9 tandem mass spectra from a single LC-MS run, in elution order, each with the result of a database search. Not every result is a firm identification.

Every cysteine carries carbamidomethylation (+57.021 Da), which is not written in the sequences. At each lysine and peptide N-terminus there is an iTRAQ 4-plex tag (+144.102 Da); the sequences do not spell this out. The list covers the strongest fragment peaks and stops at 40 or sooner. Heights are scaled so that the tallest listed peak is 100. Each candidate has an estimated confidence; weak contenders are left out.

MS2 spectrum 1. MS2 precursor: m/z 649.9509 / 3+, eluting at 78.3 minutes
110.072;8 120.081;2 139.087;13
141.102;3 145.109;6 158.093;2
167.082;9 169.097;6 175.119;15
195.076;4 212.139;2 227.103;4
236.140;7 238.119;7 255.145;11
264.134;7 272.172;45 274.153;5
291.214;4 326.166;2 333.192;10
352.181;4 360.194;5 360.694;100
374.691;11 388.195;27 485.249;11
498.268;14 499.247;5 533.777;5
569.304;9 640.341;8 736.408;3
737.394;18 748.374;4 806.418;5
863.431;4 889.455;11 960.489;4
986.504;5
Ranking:
  ENPPSPPT(ph)S(ph)PAAPQ(deam)PR: 0.70
Annotated peaks: 141.102 [int(PA-CO)] | 145.109 [tag ion] | 158.093 [y1-NH3] | 169.097 [int(PA)] | 175.119 [y1] | 227.103 [int(PQ(deam))] | 255.145 [y2-NH3] | 272.172 [y2] | 274.153 [b1] | 388.195 [b2] | 485.249 [b3] | 498.268 [y4] | 569.304 [y5] | 640.341 [y6] | 737.394 [y7] | 748.374 [b6-H2O] | 806.418 [y8-H3PO4] | 863.431 [b7]

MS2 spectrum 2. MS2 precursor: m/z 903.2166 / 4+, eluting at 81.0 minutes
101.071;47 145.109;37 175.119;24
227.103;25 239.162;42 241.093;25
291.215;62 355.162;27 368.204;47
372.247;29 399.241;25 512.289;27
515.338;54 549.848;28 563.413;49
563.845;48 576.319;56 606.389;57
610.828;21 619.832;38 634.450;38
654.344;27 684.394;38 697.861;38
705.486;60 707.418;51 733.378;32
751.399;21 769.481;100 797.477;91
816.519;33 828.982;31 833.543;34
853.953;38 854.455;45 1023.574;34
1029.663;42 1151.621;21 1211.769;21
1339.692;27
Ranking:
  ARPSQLPEQSSSAQQNGSVSDIS(ph)PVQAAKK via the M+2 peak: 0.99
Order not fixed by the main ion series: A1-R2, P3-Q5, P7-E8, S11-S23, P24-V25
Annotated peaks: 101.071 [imm(Q)] | 145.109 [tag ion] | 227.103 [int(PE)] | 291.215 [y1] | 355.162 [int(PEQ)] | 372.247 [b2] | 399.241 [b6 2+] | 512.289 [b8 2+] | 515.338 [y7 2+] | 549.848 [y8-H3PO4 2+] | 563.413 [y2] | 576.319 [b9 2+] | 606.389 [y9-H3PO4 2+] | 610.828 [b10-H2O 2+] | 619.832 [b10 2+] | 634.450 [y3] | 654.344 [b11-H2O 2+] | 684.394 [b5] | 697.861 [b12-H2O 2+] | 705.486 [y4] | 707.418 [y11-H3PO4 2+] | 733.378 [b13-H2O 2+] | 769.481 [a6] | 797.477 [b6] | 816.519 [y5-NH3] | 828.982 [y14-H3PO4 2+] | 833.543 [y5] | 1023.574 [b8] | 1029.663 [y7] | 1151.621 [b9] | 1211.769 [y9-H3PO4]

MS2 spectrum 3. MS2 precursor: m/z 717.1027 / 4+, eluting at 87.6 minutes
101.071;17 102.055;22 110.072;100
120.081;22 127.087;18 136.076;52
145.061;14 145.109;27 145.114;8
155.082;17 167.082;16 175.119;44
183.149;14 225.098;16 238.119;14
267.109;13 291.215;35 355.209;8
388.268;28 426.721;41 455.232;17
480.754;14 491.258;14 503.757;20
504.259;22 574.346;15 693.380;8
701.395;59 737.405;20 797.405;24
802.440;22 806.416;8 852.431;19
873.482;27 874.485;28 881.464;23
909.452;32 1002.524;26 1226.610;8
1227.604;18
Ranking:
  RTATYN(deam)GPPAS(ph)PSLSHEATPLSQTR via the M+1 peak: 0.90
Order not fixed by the main ion series: R1-T4, P9-L14, S15-H16, P20-L21, S22-T24
Annotated peaks: 101.071 [imm(Q)] | 102.055 [imm(E)] | 110.072 [imm(H)] | 127.087 [int(GP-CO)] | 136.076 [imm(Y)] | 145.109 [tag ion] | 155.082 [int(GP)] | 175.119 [y1] | 225.098 [int(SH)] | 267.109 [int(HE)] | 426.721 [b6 2+] | 455.232 [b7 2+] | 491.258 [y4] | 503.757 [b8 2+] | 504.259 [b8 2+ iso1] | 574.346 [b4] | 701.395 [y6] | 737.405 [b5] | 802.440 [y7] | 852.431 [b6] | 873.482 [y8] | 874.485 [y8 iso1] | 881.464 [a7] | 909.452 [b7] | 1002.524 [y9] | 1226.610 [y11] | 1227.604 [y11 iso1]

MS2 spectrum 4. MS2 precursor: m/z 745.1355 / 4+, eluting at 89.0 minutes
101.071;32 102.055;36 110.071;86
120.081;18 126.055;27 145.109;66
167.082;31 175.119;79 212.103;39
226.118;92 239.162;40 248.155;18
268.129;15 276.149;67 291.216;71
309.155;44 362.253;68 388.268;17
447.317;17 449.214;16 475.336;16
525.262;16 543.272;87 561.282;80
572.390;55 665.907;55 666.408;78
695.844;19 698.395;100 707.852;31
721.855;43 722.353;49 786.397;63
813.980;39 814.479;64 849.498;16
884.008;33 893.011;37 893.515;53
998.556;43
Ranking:
  MPSTPQPPNSAGAVS(ph)PTGIKNEKR via the M+1 peak: 0.90
Order not fixed by the main ion series: P2-T4, P5-Q6, P7-S15, P16-E22
Annotated peaks: 101.071 [imm(Q)] | 102.055 [imm(E)] | 145.109 [tag ion] | 175.119 [y1] | 248.155 [a1] | 276.149 [b1] | 309.155 [int(PPN)] | 447.317 [y2] | 543.272 [b4-H2O] | 561.282 [b4] | 665.907 [y9 2+] | 666.408 [y9 2+ iso1] | 786.397 [b6] | 813.980 [y13-H3PO4 2+] | 814.479 [y13-H3PO4 2+ iso1] | 849.498 [y14-H3PO4 2+] | 893.011 [y15-H3PO4 2+] | 893.515 [y15-H3PO4 2+ iso1] | 998.556 [y17-H3PO4 2+]

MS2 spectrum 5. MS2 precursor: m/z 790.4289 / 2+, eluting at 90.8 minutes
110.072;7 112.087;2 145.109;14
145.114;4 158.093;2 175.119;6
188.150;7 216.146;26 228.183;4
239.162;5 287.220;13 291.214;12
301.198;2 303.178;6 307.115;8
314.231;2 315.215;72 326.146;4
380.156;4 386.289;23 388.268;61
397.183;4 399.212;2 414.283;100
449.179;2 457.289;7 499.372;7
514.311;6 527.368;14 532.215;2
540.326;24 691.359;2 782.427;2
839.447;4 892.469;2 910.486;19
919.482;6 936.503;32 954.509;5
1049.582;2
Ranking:
  AVVLPGGNATS(ph)PK via the M+1 peak: 0.75
Annotated peaks: 145.109 [tag ion] | 188.150 [a1] | 216.146 [b1] | 287.220 [a2] | 291.214 [y1] | 315.215 [b2] | 326.146 [int(PGGN)] | 386.289 [a3] | 388.268 [y2] | 397.183 [int(PGGNA)] | 414.283 [b3] | 457.289 [y3-H3PO4] | 499.372 [a4] | 527.368 [b4] | 954.509 [y9-H3PO4]

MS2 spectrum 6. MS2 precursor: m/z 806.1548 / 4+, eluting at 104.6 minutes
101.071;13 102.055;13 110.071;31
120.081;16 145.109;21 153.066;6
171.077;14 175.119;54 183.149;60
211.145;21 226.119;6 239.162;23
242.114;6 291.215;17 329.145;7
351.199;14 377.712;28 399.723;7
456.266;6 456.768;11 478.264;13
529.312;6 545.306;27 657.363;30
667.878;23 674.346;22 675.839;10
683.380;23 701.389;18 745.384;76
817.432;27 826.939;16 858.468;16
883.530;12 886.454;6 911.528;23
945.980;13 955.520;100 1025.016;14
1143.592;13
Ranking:
  RMAPTPIPTRS(ph)PSDSSTASTPIAEQIER via the M+1 peak: 0.80
  RMAPTPIPT(ph)RSPSDSSTASTPIAEQIER via the M+1 peak: 0.10
The fragments leave the site open.
Annotated peaks, assuming the first: 101.071 [imm(Q)] | 102.055 [imm(E)] | 145.109 [tag ion] | 175.119 [y1] | 183.149 [int(PI-CO)] | 211.145 [int(PI)] | 329.145 [int(AEQ)] | 351.199 [b5 2+] | 399.723 [b6 2+] | 456.266 [b7 2+] | 456.768 [b7 2+ iso1] | 478.264 [y8 2+] | 545.306 [y4] | 667.878 [b11-H3PO4 2+] | 674.346 [y5] | 683.380 [b5-H2O] | 701.389 [b5] | 745.384 [y6] | 817.432 [b14-H3PO4 2+] | 858.468 [y7] | 883.530 [a7] | 911.528 [b7] | 955.520 [y8] | 1143.592 [y10]

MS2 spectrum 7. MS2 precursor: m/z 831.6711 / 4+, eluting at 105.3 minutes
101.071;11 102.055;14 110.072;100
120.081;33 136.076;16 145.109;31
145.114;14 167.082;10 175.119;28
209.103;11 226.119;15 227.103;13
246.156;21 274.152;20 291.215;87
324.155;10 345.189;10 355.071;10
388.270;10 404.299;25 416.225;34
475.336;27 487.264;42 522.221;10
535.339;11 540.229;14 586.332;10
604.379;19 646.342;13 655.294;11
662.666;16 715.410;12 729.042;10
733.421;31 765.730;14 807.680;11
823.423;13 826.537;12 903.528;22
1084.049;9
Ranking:
  EAAAVGSSSKDERS(ph)PQNLSHAVEEALK via the M+1 peak: 0.80
  EAAAVGSSSKDERS(ph)PQN(deam)LSHAVEEALK: 0.10
A deamidated peptide is hard to tell from a heavier isotope of the unmodified one.
Annotated peaks, assuming the first: 101.071 [imm(Q)] | 102.055 [imm(E)] | 110.072 [imm(H)] | 145.109 [tag ion] | 209.103 [int(HA)] | 226.119 [int(PQ)] | 246.156 [a1] | 274.152 [b1] | 291.215 [y1] | 345.189 [b2] | 404.299 [y2] | 416.225 [b3] | 475.336 [y3] | 487.264 [b4] | 586.332 [b5] | 604.379 [y4] | 646.342 [b11 2+] | 715.410 [y5-H2O] | 733.421 [y5] | 823.423 [b14-H3PO4 2+] | 903.528 [y7]

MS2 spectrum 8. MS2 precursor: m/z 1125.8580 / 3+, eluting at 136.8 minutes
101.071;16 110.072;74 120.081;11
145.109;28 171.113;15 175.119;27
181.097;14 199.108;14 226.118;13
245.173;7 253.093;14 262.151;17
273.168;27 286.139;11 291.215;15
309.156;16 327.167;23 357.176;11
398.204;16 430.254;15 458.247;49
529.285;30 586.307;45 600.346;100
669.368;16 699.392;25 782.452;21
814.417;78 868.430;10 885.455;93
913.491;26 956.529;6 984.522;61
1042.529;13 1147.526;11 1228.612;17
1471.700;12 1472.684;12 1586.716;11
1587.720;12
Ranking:
  QGQAGLDAVPTQAATHDNEWEMLS(ph)PQLSR via the M+1 peak: 0.60
  QGQAGLDAVPTQAATHDN(deam)EWEMLS(ph)PQLSR: 0.25
  QGQAGLDAVPTQ(deam)AATHDNEWEMLS(ph)PQLSR: 0.15
A deamidated peptide is hard to tell from a heavier isotope of the unmodified one.
Annotated peaks, assuming the first: 101.071 [imm(Q)] | 110.072 [imm(H)] | 145.109 [tag ion] | 171.113 [int(GL)] | 175.119 [y1] | 181.097 [int(PT-H2O)] | 199.108 [int(PT)] | 226.118 [int(PQ)] | 245.173 [a1] | 253.093 [int(HD)] | 262.151 [y2] | 273.168 [b1] | 286.139 [int(GLD)] | 309.156 [int(PTQ-H2O)] | 327.167 [int(PTQ)] | 357.176 [int(AGLD)] | 398.204 [int(PTQA)] | 430.254 [a3] | 458.247 [b3] | 529.285 [b4] | 586.307 [b5] | 600.346 [y5] | 669.368 [y6-H3PO4] | 699.392 [b6] | 782.452 [y7-H3PO4] | 814.417 [b7] | 868.430 [b8-NH3] | 885.455 [b8] | 913.491 [y8-H3PO4] | 956.529 [a9] | 984.522 [b9] | 1042.529 [y9-H3PO4] | 1228.612 [y10-H3PO4] | 1471.700 [y12-H3PO4] | 1586.716 [y13-H3PO4] | 1587.720 [y13-H3PO4 iso1]

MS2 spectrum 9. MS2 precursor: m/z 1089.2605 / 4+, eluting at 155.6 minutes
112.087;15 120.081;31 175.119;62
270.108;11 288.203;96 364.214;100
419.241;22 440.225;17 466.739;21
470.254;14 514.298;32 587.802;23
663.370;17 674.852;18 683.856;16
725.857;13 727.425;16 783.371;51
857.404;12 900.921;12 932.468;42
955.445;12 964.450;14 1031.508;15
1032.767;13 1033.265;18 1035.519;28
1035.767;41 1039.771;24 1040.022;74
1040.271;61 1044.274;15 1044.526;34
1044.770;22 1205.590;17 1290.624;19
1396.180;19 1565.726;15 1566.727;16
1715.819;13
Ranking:
  SGFARPGDLEFEDFSQVINRVPS(ph)DSSLGT(ph)PDGRPELR via the M+2 peak: 0.40
  SGFARPGDLEFEDFSQVINRVPS(ph)DSS(ph)LGTPDGRPELR via the M+2 peak: 0.10
  SGFARPGDLEFEDFSQVINRVPS(ph)DS(ph)SLGTPDGRPELR via the M+2 peak: 0.10
  SGFARPGDLEFEDFS(ph)QVINRVPSDSSLGT(ph)PDGRPELR via the M+2 peak: 0.05
The fragments leave the site open.
Annotated peaks, assuming the first: 112.087 [imm(R-NH3)] | 120.081 [imm(F)] | 175.119 [y1] | 270.108 [int(PGD)] | 288.203 [y2] | 364.214 [y6 2+] | 440.225 [int(GRPE)] | 466.739 [b8 2+] | 470.254 [y8 2+] | 514.298 [y4] | 587.802 [b10 2+] | 663.370 [b5] | 683.856 [y13-H3PO4 2+] | 725.857 [b12 2+] | 727.425 [y6] | 783.371 [b13 2+] | 932.468 [b8] | 955.445 [b16-H2O 2+] | 964.450 [b16 2+] | 1205.590 [b20 2+] | 1290.624 [y11] | 1565.726 [b13] | 1566.727 [b13 iso1]

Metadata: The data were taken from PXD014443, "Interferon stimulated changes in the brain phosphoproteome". The material is from Mus musculus. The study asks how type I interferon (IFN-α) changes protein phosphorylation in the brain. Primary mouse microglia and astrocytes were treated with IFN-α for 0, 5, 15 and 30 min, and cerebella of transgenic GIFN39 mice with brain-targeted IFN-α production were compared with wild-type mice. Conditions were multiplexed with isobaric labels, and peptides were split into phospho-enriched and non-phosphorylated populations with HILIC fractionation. Digestion protease: trypsin. The instrument was Q Exactive.